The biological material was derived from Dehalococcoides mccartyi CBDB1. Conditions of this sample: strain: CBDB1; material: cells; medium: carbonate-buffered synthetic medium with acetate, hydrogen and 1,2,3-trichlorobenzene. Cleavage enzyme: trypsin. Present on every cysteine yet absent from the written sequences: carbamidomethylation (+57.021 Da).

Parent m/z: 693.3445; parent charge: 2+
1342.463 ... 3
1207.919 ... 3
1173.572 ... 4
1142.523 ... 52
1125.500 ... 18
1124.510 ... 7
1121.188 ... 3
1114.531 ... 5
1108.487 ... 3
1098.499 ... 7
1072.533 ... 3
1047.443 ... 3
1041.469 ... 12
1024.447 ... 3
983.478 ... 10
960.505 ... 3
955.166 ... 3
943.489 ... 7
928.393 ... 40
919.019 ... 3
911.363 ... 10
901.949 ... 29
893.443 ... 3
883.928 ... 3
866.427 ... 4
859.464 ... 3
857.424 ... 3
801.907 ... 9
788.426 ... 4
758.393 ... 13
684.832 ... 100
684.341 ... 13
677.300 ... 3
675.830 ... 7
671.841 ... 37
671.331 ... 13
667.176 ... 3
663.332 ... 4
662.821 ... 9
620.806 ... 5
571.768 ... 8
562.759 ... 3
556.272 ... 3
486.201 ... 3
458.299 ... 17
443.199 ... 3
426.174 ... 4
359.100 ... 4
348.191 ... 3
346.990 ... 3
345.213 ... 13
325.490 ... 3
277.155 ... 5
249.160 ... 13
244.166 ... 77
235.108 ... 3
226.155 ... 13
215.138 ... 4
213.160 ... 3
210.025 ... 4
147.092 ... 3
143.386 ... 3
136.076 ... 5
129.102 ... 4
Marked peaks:
mz,ion
244.166,y2 +PK
345.213,y3 +T
458.299,y4 +I
943.489,y8
1072.533,y9 +E
443.199,b3 +(+43.01)-NRE
928.393,b7
1041.469,b8 +I
1142.523,b9 +T
571.768,b9(2+)
129.102,y1-H2O
226.155,y2-H2O
426.174,b3-NH3
911.363,b7-NH3
1024.447,b8-NH3
1124.510,b9-H2O
1125.500,b9-NH3
562.759,b9-H2O(2+)
1114.531,a9
684.341,precursor-H2O(2+)
684.832,precursor-NH3(2+)
215.138,internal IT
486.201,internal PSWD
ID: (+43.01)-NREPSWDITPK
Chance of being right: 60%
Other possibilities: something unlisted - 40%
Observed mass: 1384.674 Da